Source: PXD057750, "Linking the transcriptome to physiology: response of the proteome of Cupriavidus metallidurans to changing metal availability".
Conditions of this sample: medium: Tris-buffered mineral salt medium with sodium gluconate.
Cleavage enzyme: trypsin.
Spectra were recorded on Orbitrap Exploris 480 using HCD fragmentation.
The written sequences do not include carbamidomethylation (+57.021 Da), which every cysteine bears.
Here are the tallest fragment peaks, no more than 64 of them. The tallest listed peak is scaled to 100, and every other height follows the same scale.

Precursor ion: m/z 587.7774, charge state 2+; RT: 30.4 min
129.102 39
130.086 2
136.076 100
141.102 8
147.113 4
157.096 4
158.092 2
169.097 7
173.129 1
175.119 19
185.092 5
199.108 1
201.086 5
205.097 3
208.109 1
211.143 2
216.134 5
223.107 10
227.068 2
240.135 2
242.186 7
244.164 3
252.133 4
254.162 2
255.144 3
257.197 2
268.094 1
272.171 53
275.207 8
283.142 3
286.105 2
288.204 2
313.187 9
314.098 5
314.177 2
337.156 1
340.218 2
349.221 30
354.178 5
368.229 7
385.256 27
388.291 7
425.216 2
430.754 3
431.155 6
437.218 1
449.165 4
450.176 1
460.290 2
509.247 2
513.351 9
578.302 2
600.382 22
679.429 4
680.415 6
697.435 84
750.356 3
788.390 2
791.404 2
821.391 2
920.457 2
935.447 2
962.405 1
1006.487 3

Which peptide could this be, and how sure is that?
APANATFDDPR
Confidence: near certain, 99%

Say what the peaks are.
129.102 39 [?]
130.086 2 [?]
136.076 100 [?]
141.102 8 [a2]
147.113 4 [?]
157.096 4 [?]
158.092 2 [y1-17]
169.097 7 [b2]
173.129 1 [?]
175.119 19 [y1]
185.092 5 [?]
199.108 1 [?]
201.086 5 [?]
205.097 3 [?]
208.109 1 [?]
211.143 2 [?]
216.134 5 [?]
223.107 10 [?]
227.068 2 [?]
240.135 2 [b3]
242.186 7 [?]
244.164 3 [?]
252.133 4 [?]
254.162 2 [y2-18]
255.144 3 [y2-17]
257.197 2 [?]
268.094 1 [?]
272.171 53 [y2]
275.207 8 [?]
283.142 3 [?]
286.105 2 [?]
288.204 2 [?]
313.187 9 [?]
314.098 5 [?]
314.177 2 [?]
337.156 1 [b4-17]
340.218 2 [?]
349.221 30 [?]
354.178 5 [b4]
368.229 7 [?]
385.256 27 [?]
388.291 7 [?]
425.216 2 [b5]
430.754 3 [?]
431.155 6 [?]
437.218 1 [?]
449.165 4 [?]
450.176 1 [?]
460.290 2 [?]
509.247 2 [?]
513.351 9 [?]
578.302 2 [?]
600.382 22 [?]
679.429 4 [?]
680.415 6 [?]
697.435 84 [?]
750.356 3 [?]
788.390 2 [?]
791.404 2 [?]
821.391 2 [y7]
920.457 2 [?]
935.447 2 [?]
962.405 1 [?]
1006.487 3 [?]

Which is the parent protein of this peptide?
AMP-dependent synthetase and ligase (Putative o-succinylbenzoate--CoA synthetase) (Rmet_4746, Q1LE18), residues 197 to 207.

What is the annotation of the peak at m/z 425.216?
The ion observed at m/z 425.216 is b5. It represents the first 5 residues (APANA), charge 1+.

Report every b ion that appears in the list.
b2, b3, b4 and b5.